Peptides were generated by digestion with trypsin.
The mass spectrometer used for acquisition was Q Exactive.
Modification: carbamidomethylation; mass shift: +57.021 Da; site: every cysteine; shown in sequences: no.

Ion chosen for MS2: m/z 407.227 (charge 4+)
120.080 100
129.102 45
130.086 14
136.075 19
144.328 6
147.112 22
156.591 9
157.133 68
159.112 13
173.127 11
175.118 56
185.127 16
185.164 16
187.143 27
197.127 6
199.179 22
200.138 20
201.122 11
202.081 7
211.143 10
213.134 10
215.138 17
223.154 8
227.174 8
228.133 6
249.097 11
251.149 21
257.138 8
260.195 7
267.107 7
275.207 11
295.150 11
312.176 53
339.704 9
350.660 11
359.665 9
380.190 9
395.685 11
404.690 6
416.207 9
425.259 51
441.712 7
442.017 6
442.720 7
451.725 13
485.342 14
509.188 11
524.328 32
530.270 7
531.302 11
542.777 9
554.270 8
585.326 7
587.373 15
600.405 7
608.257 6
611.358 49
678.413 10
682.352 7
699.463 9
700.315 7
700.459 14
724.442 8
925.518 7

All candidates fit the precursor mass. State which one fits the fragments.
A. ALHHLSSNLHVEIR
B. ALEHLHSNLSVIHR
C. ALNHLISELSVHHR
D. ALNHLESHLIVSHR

The answer is B, ALEHLHSNLSVIHR.

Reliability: 99%
Ions assigned:
y2++	156.591
a2+	157.133
y1+	175.118
b2+	185.127
y3++	213.134
y2-NH3+	295.150
y2+	312.176
int(LEH)	380.190
y3+	425.259
b8-H2O++	442.720
b8++	451.725
y4+	524.328
b10-H2O++	542.777
y5+	611.358
y6+	724.442
y8+	925.518